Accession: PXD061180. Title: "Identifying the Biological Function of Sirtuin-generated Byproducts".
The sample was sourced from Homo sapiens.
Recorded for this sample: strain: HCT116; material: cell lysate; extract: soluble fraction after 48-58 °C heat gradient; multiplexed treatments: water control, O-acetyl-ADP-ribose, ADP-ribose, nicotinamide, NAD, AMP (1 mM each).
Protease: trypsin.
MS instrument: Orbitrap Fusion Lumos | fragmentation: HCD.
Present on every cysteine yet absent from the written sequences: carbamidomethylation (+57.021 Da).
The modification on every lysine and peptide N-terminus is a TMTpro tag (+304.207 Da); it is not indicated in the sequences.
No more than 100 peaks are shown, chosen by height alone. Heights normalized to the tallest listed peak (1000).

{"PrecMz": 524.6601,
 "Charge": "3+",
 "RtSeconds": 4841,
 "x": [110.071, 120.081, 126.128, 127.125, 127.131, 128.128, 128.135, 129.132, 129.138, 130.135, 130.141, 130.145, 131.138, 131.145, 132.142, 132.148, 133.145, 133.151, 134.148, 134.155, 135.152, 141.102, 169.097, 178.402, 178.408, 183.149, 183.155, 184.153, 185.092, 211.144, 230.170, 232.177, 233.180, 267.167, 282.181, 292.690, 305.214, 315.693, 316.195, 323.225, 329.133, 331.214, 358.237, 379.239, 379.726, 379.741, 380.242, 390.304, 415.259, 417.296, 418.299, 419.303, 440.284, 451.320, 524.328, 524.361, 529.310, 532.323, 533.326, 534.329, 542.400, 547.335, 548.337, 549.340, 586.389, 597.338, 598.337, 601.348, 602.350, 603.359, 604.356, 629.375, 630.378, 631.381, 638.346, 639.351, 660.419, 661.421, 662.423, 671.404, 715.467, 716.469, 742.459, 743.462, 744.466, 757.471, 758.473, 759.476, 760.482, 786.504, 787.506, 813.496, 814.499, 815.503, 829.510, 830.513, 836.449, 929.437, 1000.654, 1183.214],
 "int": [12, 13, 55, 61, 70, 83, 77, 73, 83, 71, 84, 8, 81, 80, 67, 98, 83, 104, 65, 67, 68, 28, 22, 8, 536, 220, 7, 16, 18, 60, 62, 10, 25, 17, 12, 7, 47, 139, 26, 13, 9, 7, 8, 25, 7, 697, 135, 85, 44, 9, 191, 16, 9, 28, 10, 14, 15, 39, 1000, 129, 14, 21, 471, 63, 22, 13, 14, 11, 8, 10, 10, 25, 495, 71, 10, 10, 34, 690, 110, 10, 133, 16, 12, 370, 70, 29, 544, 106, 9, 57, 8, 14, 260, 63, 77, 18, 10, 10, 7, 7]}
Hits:
* IDPLAPLD[Dehydrated]K: high, 90%
Formula: C61[13C]14H124N12[15N]4O19
Source protein: Alcohol dehydrogenase class-3 (ADH5, P11766)
Position in protein: 160-168
Species: Homo sapiens
Assignments: 451.320 y1 | 548.337 y2 | 661.421 y3 | 331.214 y3++ | 758.473 y4 | 379.741 y4++ | 829.510 y5 | 415.259 y5++ | 418.299 b1 | 533.326 b2 | 630.378 b3 | 743.462 b4 | 814.499 b5 | 390.304 a1 | 715.467 a4 | 786.504 a5 | 141.102 int AP-CO | 169.097 int AP | 183.149 int PL-CO | 211.144 int PL | 282.181 int PLA | 305.214 whole tag | 126.128 reporter ion | 127.125 reporter ion | 127.131 reporter ion | 128.128 reporter ion | 128.135 reporter ion | 129.132 reporter ion | 129.138 reporter ion | 130.135 reporter ion | 130.141 reporter ion | 130.145 reporter ion | 131.138 reporter ion | 131.145 reporter ion | 132.142 reporter ion | 132.148 reporter ion | 133.145 reporter ion | 133.151 reporter ion | 134.148 reporter ion | 134.155 reporter ion | 135.152 reporter ion | 184.153 int PL-CO 13C | 380.242 y4++ 13C | 419.303 b1 13C | 534.329 b2 13C | 549.340 y2 13C | 631.381 b3 13C | 662.423 y3 13C | 716.469 a4 13C | 744.466 b4 13C | 759.476 y4 13C | 760.482 y4 13C2 | 787.506 a5 13C | 815.503 b5 13C | 830.513 y5 13C